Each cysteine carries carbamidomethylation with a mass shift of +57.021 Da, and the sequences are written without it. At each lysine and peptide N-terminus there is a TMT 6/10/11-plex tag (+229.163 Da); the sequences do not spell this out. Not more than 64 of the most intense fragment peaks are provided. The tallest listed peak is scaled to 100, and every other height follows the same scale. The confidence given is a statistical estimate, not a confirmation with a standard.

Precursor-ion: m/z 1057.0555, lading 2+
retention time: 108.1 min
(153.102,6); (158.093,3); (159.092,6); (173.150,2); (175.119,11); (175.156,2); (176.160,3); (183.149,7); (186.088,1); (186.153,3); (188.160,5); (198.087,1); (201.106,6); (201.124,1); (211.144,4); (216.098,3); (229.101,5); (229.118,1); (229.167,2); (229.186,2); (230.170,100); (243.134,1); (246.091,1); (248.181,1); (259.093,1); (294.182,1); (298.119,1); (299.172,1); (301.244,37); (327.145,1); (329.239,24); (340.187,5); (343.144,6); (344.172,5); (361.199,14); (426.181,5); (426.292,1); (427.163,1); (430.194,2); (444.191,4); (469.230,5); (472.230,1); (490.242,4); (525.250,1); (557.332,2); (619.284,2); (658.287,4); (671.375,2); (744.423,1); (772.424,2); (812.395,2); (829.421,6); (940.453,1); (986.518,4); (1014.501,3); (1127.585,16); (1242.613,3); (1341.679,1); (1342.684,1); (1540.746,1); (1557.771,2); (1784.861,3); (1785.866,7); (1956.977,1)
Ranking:
- VPMNTVDLGQPIEEWR, 0.99
Chemical formula: C91[13C]4H150N23[15N]O28S | Share of listed intensity explained: 87% | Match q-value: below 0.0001 | Precursor neutral mass: 2112.096 Da
Ions assigned:
| m/z | ion |
|---|---|
| 158.093 | y1-NH3 |
| 159.092 | immonium W |
| 175.119 | y1 |
| 183.149 | internal-PI-CO |
| 186.088 | internal-GQ |
| 198.087 | internal-NT-H2O |
| 201.106 | internal-PM-CO |
| 201.124 | internal-TV |
| 211.144 | internal-PI |
| 216.098 | internal-NT |
| 229.101 | internal-PM |
| 229.118 | internal-DL |
| 230.170 | cleaved tag |
| 243.134 | internal-IE |
| 246.091 | internal-MN |
| 259.093 | internal-EE |
| 299.172 | internal-LGQ |
| 301.244 | a1 |
| 329.239 | b1 |
| 340.187 | internal-PIE |
| 343.144 | internal-PMN |
| 344.172 | y2-NH3 |
| 361.199 | y2 |
| 426.292 | b2 |
| 430.194 | internal-NTVD |
| 444.191 | internal-PMNT |
| 469.230 | internal-PIEE |
| 472.230 | y3-H2O |
| 490.242 | y3 |
| 557.332 | b3 |
| 619.284 | y4 |
| 658.287 | internal-PMNTVD |
| 671.375 | b4 |
| 772.424 | b5 |
| 812.395 | y6-NH3 |
| 829.421 | y6 |
| 940.453 | y7-NH3 |
| 986.518 | b7 |
| 1014.501 | y8 |
| 1127.585 | y9 |
| 1242.613 | y10 |
| 1341.679 | y11 |
| 1342.684 | y11 isotope |
| 1784.861 | y15 |

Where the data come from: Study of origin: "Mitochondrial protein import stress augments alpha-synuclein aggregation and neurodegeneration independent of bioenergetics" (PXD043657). Species of origin: Mus musculus. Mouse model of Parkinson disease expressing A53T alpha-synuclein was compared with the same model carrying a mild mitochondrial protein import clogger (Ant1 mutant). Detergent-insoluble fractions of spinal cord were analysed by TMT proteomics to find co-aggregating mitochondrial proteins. Sample conditions: material: spinal cord, Triton X-100 insoluble fraction; extract: 0.5% Triton X-100 insoluble fraction. Proteins were digested with trypsin. What were the spectra measured on? Orbitrap Fusion Lumos.